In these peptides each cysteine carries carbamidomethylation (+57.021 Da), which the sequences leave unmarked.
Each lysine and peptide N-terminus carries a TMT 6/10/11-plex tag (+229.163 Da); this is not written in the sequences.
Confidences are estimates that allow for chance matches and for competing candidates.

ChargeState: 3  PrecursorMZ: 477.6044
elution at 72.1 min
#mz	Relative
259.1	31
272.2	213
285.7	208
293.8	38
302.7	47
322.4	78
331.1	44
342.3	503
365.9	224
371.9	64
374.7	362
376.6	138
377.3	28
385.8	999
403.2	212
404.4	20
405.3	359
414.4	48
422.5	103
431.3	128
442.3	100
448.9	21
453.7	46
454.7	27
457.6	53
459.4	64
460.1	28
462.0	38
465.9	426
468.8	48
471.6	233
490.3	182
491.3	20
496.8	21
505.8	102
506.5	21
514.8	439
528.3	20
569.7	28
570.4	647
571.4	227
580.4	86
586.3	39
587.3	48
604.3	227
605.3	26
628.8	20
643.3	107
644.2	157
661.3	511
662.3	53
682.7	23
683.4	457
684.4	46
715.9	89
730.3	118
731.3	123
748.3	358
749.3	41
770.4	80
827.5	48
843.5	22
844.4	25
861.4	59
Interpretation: IVQISGNSMPR
Estimated probability: 0.99
Formula: C58[13C]4H108N17[15N]O18S | Precursor error: -0.0 ppm | Cleavages seen: 8 of 10 | Protein match: SAFB-like transcription modulator (SLTM, Q9NWH9) | Location: 1007-1017 | Residues the ladder does not order: I1-V2, P10-R11
Ion assignments:
  385.8 b5++
  570.4 b3
  661.3 y6
  683.4 b4
  514.8 b8++
  374.7 y7++
  405.3 b6-H2O++
  748.3 y7
  571.4 b3 13C
  604.3 y5
  272.2 y2
  403.2 y3
  285.7 b3++
  490.3 y4
  644.2 y6-NH3
  431.3 y8++
  731.3 y7-NH3
  730.3 y7-H2O
  643.3 y6-H2O
  505.8 b8-H2O++
  442.3 b2
  580.4 b9++
  770.4 b5
  861.4 y8
  662.3 y6 13C
  827.5 b6
  587.3 y5-NH3
  302.7 y5++
  684.4 b4 13C
  749.3 y7 13C
  586.3 y5-H2O
  605.3 y5 13C
  844.4 y8-NH3
  491.3 y4 13C
  404.4 y3 13C

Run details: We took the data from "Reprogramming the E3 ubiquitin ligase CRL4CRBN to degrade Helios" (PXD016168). This sample is of Homo sapiens origin. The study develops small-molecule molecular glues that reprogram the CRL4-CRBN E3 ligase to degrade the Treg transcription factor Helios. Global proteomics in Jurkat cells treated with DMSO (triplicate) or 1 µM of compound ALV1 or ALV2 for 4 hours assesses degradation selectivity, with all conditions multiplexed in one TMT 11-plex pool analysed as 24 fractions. Sample conditions: run type: fraction series; strain: Jurkat; material: cells; health: T-cell acute lymphoblastic leukemia cell line; time: 4 hours; tmt channels: vehicle (DMSO) x3, ALV1 1 µM, ALV2 1 µM; fraction: 1. Protein digestion was performed with trypsin. The instrument in this experiment was Orbitrap Fusion Lumos; ions were fragmented by CID. Fragments were measured at unit resolution, so match them within 0.5 m/z.